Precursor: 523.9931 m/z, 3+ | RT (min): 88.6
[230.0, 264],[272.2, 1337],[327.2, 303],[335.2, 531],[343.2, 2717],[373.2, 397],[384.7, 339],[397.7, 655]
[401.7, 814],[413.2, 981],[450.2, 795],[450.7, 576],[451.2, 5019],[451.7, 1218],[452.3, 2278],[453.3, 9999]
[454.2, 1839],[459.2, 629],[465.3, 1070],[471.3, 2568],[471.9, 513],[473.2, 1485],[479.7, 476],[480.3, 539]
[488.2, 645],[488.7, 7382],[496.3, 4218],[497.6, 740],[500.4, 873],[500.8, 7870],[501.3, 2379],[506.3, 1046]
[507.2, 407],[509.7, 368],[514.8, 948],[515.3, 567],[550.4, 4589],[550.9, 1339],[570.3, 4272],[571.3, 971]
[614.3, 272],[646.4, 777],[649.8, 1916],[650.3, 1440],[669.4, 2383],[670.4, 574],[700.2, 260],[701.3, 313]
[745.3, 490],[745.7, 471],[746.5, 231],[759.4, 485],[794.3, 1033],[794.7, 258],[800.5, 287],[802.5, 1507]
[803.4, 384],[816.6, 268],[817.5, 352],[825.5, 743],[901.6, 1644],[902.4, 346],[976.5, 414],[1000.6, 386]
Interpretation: (+304.21)-LDIVGVVVQAPR (high)
Formula: C65[13C]7H125N17[15N]2O19
Calculated monoisotopic mass: 1568.9575 Da
Bonds covered: 8 of 11
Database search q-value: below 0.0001
Residues whose order the peaks leave open: L1-I3, P11-R12
Fragment ions:
[230.0, 264] <n/a>,[272.2, 1337] <y2+>,[327.2, 303] <n/a>,[335.2, 531] <y6++>,[343.2, 2717] <y3+>,[373.2, 397] <n/a>,[384.7, 339] <y7++>,[397.7, 655] <n/a>
[401.7, 814] <b5++>,[413.2, 981] <y8++>,[450.2, 795] <n/a>,[450.7, 576] <n/a>,[451.2, 5019] <b6++>,[451.7, 1218] <n/a>,[452.3, 2278] <n/a>,[453.3, 9999] <y4-H2O+>
[454.2, 1839] <y4-H2O+ 13C>,[459.2, 629] <n/a>,[465.3, 1070] <n/a>,[471.3, 2568] <y4+>,[471.9, 513] <n/a>,[473.2, 1485] <n/a>,[479.7, 476] <n/a>,[480.3, 539] <n/a>
[488.2, 645] <n/a>,[488.7, 7382] <n/a>,[496.3, 4218] <n/a>,[497.6, 740] <n/a>,[500.4, 873] <n/a>,[500.8, 7870] <b7++>,[501.3, 2379] <n/a>,[506.3, 1046] <n/a>
[507.2, 407] <n/a>,[509.7, 368] <n/a>,[514.8, 948] <n/a>,[515.3, 567] <b2-H2O+>,[550.4, 4589] <b8++>,[550.9, 1339] <n/a>,[570.3, 4272] <y5+>,[571.3, 971] <y5+ 13C>
[614.3, 272] <n/a>,[646.4, 777] <b3+>,[649.8, 1916] <b10++>,[650.3, 1440] <n/a>,[669.4, 2383] <y6+>,[670.4, 574] <y6+ 13C>,[700.2, 260] <n/a>,[701.3, 313] <n/a>
[745.3, 490] <n/a>,[745.7, 471] <n/a>,[746.5, 231] <n/a>,[759.4, 485] <n/a>,[794.3, 1033] <n/a>,[794.7, 258] <n/a>,[800.5, 287] <n/a>,[802.5, 1507] <b5+>
[803.4, 384] <b5+ 13C>,[816.6, 268] <n/a>,[817.5, 352] <n/a>,[825.5, 743] <y8+>,[901.6, 1644] <b6+>,[902.4, 346] <b6+ 13C>,[976.5, 414] <n/a>,[1000.6, 386] <b7+>

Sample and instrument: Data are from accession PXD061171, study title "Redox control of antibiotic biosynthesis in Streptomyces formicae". The sample material stems from Streptomyces formicae. The sample: material: whole-cell biomass; medium: SFM agar; time: 5 days growth. Protein digestion was performed with trypsin. Instrument: Orbitrap Eclipse (fragmentation by CID). MS2 resolution: low (0.5 m/z tolerance).